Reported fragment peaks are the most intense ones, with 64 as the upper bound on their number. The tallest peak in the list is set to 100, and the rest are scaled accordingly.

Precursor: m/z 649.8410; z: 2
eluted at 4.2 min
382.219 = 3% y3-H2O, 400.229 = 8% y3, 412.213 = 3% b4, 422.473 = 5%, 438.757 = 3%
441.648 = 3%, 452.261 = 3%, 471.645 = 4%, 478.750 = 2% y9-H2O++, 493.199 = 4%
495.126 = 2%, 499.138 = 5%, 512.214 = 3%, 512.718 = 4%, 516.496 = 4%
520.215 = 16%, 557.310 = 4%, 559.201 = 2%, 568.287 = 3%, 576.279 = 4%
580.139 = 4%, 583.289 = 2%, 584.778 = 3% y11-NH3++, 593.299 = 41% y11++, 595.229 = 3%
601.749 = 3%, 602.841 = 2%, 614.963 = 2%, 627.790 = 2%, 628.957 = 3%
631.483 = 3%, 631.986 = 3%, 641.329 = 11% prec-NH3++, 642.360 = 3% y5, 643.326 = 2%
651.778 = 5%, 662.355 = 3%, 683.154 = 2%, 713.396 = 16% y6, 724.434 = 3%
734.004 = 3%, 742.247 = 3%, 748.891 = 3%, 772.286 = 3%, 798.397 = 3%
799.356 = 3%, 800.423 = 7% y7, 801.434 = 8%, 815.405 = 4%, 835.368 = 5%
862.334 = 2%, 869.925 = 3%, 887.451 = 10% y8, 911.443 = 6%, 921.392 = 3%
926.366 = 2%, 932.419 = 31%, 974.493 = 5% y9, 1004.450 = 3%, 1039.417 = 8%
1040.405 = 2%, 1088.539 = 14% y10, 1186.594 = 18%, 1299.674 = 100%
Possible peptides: {"IPNSSSAEIPQR": "confident, 99%"}
Modifications: none
Monoisotopic mass: 1297.6626 Da
Error: +3.7 ppm
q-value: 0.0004
Source protein: G1/S-specific cyclin CLN1 (CLN1, P20437)
Location: 501-512
Protein's organism: Saccharomyces cerevisiae
Observed mass: 1297.667 Da
Residues whose order the peaks leave open: E8-I9, P10-R12

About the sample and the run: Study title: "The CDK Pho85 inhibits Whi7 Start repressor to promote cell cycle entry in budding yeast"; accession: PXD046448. The sample derives from Saccharomyces cerevisiae. Phosphoproteomics of budding yeast comparing wild-type and pho85 deletion cells expressing GAL1-driven WHI7-HA induced with beta-estradiol. Whi7 was immunoprecipitated and phosphopeptides were enriched to find Pho85-dependent phosphorylation. Anti-HA immunoprecipitation of Whi7-HA, SP3 cleanup, trypsin digestion, TiO2 phosphopeptide enrichment, Evosep One LC, timsTOF Flex ddaPASEF positive mode. Conditions of this sample: genotype: wild type. Protease for the digest: trypsin.